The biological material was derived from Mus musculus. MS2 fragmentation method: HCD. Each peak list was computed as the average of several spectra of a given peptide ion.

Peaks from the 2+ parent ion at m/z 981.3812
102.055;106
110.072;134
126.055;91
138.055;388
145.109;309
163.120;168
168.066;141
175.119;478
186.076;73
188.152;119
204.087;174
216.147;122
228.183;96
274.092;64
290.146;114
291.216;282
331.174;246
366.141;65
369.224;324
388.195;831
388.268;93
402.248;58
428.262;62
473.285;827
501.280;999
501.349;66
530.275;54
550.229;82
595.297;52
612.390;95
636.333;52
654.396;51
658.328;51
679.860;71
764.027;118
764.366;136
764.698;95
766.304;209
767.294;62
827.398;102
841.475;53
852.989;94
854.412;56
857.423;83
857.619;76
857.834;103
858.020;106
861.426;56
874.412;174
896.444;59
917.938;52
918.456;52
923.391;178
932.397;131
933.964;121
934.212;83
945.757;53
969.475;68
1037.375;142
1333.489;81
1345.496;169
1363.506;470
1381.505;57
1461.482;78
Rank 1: (itraq4)-ADGIPNDS(ph)SDSEMEDR
Confidence: 75%
Competing matches: (itraq4)-ADGIPNDSS(ph)DSEMEDR, 20%
The site of the modification is ambiguous.
Protein: 3'-5' RNA helicase YTHDC2 (Ythdc2, B2RR83)
Position in protein: 1097-1112
Peaks accounted for, assuming the first: 501.280 [b4], 388.195 [b3], 473.285 [a4], 175.119 [y1], 1363.506 [y12-98], 145.109 [tag ion], 331.174 [b2], 766.304 [y6], 932.397 [parent-98(2+)], 216.147 [b1], 188.152 [a1], 290.146 [y2], 102.055 [immonium E], 827.398 [b7], 550.229 [y4], 1461.482 [y12], 767.294 [y6 iso1]